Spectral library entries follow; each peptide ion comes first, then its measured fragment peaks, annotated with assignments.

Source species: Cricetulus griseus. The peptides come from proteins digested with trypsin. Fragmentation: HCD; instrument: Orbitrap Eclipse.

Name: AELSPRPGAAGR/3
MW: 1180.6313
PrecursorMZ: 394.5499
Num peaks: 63
126.055 3
129.102 40
130.086 7
136.076 7
147.113 15
149.718 3
155.082 9 int. PG
159.092 11
171.076 8
173.092 38 a2
175.119 8 y1
183.149 7
199.072 7
201.087 19 b2
201.124 4 int. LS
208.952 4
211.144 5
215.140 3
218.415 4
225.099 5
226.155 7
227.654 7
229.442 3
232.141 3 y2
237.135 6
244.165 32
257.181 3
309.633 4
310.099 3
323.183 6
338.091 3
352.056 3
382.711 5 y8-NH3 2+
382.871 4
383.213 5
387.881 11
388.214 31
388.742 5
388.873 6 precursor-NH3 3+
389.745 5
391.224 29 y8 2+
400.268 5
434.740 54 y9 2+
439.140 4
445.736 4
446.239 7
454.301 9
459.743 5
482.277 13 y10-H2O 2+
491.282 100 y10 2+
493.233 4
494.771 5
495.221 3
503.259 5
526.298 5
528.285 9 y6
541.291 5
546.798 7 y11-H2O 2+
555.801 10 y11 2+
580.244 3
789.753 3
807.431 4
893.026 3
Match probability: 99%

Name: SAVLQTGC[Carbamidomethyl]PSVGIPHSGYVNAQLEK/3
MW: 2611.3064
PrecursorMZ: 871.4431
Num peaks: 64
185.164 15 int. VL-CO
201.122 27
213.122 18
213.160 8 int. VL
230.115 6 int. QT
242.150 19 int. LQ
258.144 98 b3
258.177 6
276.156 7 y2
314.207 25
341.182 8 int. PSVG
371.230 18 b4
389.241 6 y3
413.281 8
426.276 8
445.280 7
454.268 9 int. PSVGI
462.241 10
499.293 10 b5
609.315 12
615.387 8
662.844 6 y12-H2O 2+
671.328 8
671.838 27 y12 2+
702.381 7 y6
742.033 6
742.371 13
756.895 7 y14 2+
772.378 9
774.392 9
779.737 7
780.396 10
843.495 8
898.470 52 y17 2+
978.491 13 y18 2+
1006.996 26 y19 2+
1021.537 9 y9
1029.558 14
1049.020 6 y20-NH3 2+
1057.233 6
1057.522 52 y20 2+
1059.036 7
1108.572 17 y10
1112.545 8 b22 2+
1113.034 26 y21-NH3 2+
1114.053 12
1121.560 12 y21 2+
1122.045 18
1122.565 12
1144.579 23
1145.565 13
1169.599 11 y22-NH3 2+
1178.100 9 y22 2+
1178.594 17 y22 2+ iso1
1215.613 14
1216.641 7
1325.673 8 y12-NH3
1329.653 34
1342.672 100 y12
1428.754 8
1512.764 19 y14
1513.797 14
1795.943 6 y17
1796.971 12
Match probability: 99%

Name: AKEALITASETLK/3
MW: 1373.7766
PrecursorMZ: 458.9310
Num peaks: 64
143.117 100
145.097 13
147.112 62 y1
155.118 19
157.133 10
159.076 22
171.113 22
173.092 15
173.129 10
175.119 33
183.113 13 b2-NH3
185.164 18
195.087 18
199.180 30
200.138 49 b2
201.124 16
216.098 19
227.175 22
233.113 16
239.114 27
243.159 17
246.181 26
256.110 10
258.143 11
260.196 10 y2
288.202 12
321.675 10
347.673 16
358.697 10
359.261 15
360.269 9
366.199 17 y7-H2O 2+
385.257 33
400.221 10 b4
403.536 9
442.265 9 int. KEAL
447.556 11
452.924 12 precursor-H2O 3+
467.754 11
470.261 18
513.301 47 b5
523.282 22
523.775 25
532.290 28
565.286 11
573.802 12
574.290 42
577.316 61 y5
615.333 12
617.370 10
626.389 19 b6
630.341 12 y6-H2O
648.352 55 y6
659.365 9
660.357 12
683.383 47
727.419 12
731.385 31 y7-H2O
747.380 77
749.397 69 y7
750.411 27
821.077 11
908.476 13
909.471 31
Match probability: 99%

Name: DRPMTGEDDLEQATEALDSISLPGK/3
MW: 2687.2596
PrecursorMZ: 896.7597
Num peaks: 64
204.135 13 y2
240.098 6
255.109 7 b2-NH3
270.181 6
272.135 11 b2
282.146 5
283.139 5
301.187 100 y3
414.272 16 y4
501.304 11 y5
509.202 8 b9 2+
565.744 8 b10 2+
601.284 6 b5
630.261 13 b11 2+
642.355 11 y13-H2O 2+
694.286 5 b12 2+
701.418 12 y7
706.376 7 y14-H2O 2+
729.818 14 b13 2+
754.433 10
755.437 11
758.390 8
771.331 8 b14-H2O 2+
780.836 5
787.337 6 b7
795.870 8
816.443 24 y8
817.435 10
836.353 9 b15-NH3 2+
844.865 6 b15 2+
871.369 6 b16-H2O 2+
880.376 14 b16 2+
902.365 5 b8
924.490 66
925.490 84
929.534 17 y9
930.523 10
937.426 6
961.532 18
1000.564 22 y10
1017.382 25 b9
1018.400 9
1037.564 10
1038.584 19
1067.483 6
1129.605 12 y11
1130.458 22 b10
1131.501 9
1151.664 10
1177.566 8
1193.576 5
1230.656 18 y12
1231.638 10
1259.516 31 b11
1280.692 7
1281.676 5
1301.675 6 y13
1302.708 6
1387.597 14 b12
1409.753 7
1458.600 13 b13
1459.625 10
1559.684 7 b14
1688.711 5 b15
Match probability: 99%